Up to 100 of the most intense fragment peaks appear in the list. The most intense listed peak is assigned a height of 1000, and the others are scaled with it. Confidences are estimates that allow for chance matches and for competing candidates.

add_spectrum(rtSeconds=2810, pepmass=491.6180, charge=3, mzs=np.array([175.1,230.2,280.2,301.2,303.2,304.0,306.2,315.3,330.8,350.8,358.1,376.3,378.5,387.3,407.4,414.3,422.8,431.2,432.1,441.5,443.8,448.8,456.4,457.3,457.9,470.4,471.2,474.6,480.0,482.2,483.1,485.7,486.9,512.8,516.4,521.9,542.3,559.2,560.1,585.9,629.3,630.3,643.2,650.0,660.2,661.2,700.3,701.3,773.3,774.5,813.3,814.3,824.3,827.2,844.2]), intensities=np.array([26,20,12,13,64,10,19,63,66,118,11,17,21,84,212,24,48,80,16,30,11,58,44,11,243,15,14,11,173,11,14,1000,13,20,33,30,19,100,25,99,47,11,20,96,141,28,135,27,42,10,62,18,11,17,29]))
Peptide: [TMT6plex]-GQTLALTQQQR (high)
Mods: a TMT 6/10/11-plex tag on the N-terminus
Formula: C59[13C]4H110N19[15N]O20
Precursor mass error: +0.8 ppm
Matched intensity: 82%
Bond coverage: 7 of 10
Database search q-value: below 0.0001
Source protein: Calcium-transporting ATPase type 2C member 1 (Atp2c1, Q80XR2)
Taxon: Mus musculus
Measured neutral mass: 1471.832 Da
Fragment ions: 175.1 y_1, 303.2 y_2, 431.2 y_3, 559.2 y_4, 660.2 y_5, 330.8 y_5++, 773.3 y_6, 387.3 y_6++, 844.2 y_7, 422.8 y_7++, 629.3 b_4, 700.3 b_5, 350.8 b_5++, 813.3 b_6, 407.4 b_6++, 457.9 b_7++, 521.9 b_8++, 585.9 b_9++, 650.0 b_10++, 448.8 b_7-H2O++, 512.8 b_8-H2O++, 485.7 prec-H2O+++, 432.1 y_3 M+1, 560.1 y_4 M+1, 630.3 b_4 M+1, 661.2 y_5 M+1, 701.3 b_5 M+1, 774.5 y_6 M+1, 814.3 b_6 M+1

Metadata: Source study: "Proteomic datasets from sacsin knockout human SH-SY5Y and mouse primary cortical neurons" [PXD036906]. Sampled organism(s): Mus musculus. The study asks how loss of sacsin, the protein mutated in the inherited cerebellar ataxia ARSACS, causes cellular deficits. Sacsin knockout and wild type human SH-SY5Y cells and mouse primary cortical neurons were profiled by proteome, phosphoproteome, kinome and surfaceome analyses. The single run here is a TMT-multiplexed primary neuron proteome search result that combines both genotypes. The enzyme used for digestion was trypsin. The spectra were recorded with CID fragmentation. Fragment m/z values are accurate only to about 0.5.